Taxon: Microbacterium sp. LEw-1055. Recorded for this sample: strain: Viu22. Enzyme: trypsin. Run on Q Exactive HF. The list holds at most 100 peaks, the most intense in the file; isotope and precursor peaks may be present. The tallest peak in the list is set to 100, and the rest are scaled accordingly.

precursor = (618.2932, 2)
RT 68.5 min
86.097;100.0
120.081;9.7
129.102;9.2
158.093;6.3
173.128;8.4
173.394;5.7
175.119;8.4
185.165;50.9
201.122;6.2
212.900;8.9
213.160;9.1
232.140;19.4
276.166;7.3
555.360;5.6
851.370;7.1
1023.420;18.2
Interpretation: VIGDFNGWDGR
Match probability: 0.90
Formula: C55H78N16O17
Precursor error: -1.0 ppm
Matched intensity: 82%
Cleavages seen: 4 of 10
Observed mass: 1234.572 Da
Annotated peaks: 175.119 [y1]; 232.140 [y2]; 851.370 [y7]; 1023.420 [y9]; 213.160 [b2]; 158.093 [y1-NH3]; 185.165 [a2]; 86.097 [immonium L/I]; 120.081 [immonium F]